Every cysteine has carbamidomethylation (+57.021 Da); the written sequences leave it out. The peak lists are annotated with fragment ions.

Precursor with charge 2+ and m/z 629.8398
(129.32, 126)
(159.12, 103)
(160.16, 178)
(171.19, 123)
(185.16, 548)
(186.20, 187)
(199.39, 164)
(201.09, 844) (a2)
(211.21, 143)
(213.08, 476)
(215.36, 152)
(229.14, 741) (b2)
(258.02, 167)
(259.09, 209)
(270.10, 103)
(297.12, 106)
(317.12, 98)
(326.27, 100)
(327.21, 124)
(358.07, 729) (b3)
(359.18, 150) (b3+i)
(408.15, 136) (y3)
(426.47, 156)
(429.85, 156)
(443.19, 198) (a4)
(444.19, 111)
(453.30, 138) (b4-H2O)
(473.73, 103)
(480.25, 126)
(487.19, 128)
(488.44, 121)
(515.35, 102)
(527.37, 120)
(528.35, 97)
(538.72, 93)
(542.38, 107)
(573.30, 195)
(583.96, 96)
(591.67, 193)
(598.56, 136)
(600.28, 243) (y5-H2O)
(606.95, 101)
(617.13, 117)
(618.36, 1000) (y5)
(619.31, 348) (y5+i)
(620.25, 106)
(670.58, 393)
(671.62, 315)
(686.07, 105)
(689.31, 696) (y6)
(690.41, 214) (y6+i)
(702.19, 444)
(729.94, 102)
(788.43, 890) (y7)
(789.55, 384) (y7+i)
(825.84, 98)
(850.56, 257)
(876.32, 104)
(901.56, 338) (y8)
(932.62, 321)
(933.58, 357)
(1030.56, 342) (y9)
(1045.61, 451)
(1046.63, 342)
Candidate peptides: {"VEEIVAPLCTK": "99%"}
Error: +0.9 ppm | Intensity explained: 46% | Bonds covered: 6 of 10 | Organism: Methylorubrum extorquens

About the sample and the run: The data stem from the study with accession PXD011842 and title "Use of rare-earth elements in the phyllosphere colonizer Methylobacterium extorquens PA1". The sample was prepared from Methylorubrum extorquens PA1. Sample conditions: strain: PA1; material: bacterial cells; setting: in planta (Arabidopsis thaliana phyllosphere). The peptides result from digestion with trypsin. Recorded with HCD fragmentation (instrument: Orbitrap Fusion). The fragment scans are low resolution (about ±0.5 m/z).